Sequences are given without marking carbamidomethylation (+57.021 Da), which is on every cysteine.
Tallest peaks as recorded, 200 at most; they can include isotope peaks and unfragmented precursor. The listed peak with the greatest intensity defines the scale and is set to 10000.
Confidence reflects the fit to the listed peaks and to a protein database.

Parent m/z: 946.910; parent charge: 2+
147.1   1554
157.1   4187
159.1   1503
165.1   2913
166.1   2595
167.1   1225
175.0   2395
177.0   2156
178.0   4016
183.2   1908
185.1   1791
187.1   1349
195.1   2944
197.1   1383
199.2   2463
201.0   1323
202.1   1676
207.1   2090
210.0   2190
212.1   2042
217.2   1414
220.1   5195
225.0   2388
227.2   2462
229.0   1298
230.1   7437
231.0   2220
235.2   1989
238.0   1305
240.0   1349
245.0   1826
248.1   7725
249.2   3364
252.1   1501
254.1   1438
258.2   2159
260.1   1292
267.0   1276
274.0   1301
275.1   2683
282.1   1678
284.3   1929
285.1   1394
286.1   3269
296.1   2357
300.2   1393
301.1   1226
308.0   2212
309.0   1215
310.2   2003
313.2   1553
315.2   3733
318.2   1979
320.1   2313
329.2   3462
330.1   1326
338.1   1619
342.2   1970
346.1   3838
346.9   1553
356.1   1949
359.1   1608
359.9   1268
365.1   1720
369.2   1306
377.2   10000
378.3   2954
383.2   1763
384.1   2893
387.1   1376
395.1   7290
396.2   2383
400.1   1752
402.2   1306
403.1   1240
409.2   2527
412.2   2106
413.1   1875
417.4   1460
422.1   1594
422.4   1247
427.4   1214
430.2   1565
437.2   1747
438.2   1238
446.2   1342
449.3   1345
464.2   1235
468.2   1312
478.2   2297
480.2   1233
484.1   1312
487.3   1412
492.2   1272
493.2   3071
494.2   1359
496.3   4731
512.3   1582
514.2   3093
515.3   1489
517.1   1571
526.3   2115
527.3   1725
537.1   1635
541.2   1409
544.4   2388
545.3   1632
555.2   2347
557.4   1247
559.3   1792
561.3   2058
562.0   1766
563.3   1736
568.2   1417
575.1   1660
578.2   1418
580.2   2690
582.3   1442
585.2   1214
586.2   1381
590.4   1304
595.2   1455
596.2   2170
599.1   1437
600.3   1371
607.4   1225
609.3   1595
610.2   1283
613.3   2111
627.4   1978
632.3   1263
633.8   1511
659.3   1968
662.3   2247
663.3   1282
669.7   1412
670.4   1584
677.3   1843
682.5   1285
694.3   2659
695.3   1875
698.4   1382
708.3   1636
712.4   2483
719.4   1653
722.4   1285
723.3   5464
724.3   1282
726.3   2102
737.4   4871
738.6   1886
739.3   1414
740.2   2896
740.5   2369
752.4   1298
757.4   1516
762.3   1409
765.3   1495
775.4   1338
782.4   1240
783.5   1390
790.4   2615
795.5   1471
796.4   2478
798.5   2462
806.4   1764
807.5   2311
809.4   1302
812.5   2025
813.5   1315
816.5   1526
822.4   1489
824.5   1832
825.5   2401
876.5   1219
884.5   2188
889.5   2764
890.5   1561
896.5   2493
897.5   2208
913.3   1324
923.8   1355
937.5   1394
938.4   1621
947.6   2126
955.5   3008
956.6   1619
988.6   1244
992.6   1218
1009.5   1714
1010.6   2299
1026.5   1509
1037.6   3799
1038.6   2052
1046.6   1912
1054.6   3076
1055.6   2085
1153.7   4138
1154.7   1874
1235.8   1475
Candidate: CSFCNAVVMSHGTLYF [0.99]
Calculated mass: 1891.8055 Da; Intensity explained: 20%; Backbone bonds with an ion: 9 of 15; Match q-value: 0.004; Neutral mass: 1891.805 Da
Interpreted peaks:
329.2 y2
737.4 y6
824.5 y7
955.5 y8
1054.6 y9
1153.7 y10
248.1 b2
395.1 b3
555.2 b4
230.1 b2-H2O
377.2 b3-H2O
723.3 b6-NH3
822.4 b7-NH3
220.1 a2
712.4 a6
378.3 b3-H2O 13C
396.2 b3 13C
724.3 b6-NH3 13C
738.6 y6 13C
956.6 y8 13C
1055.6 y9 13C
1154.7 y10 13C

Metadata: Enzymatic digestion was performed using trypsin. The fragments were produced by HCD. Expect fragment mass errors of up to 0.5 m/z.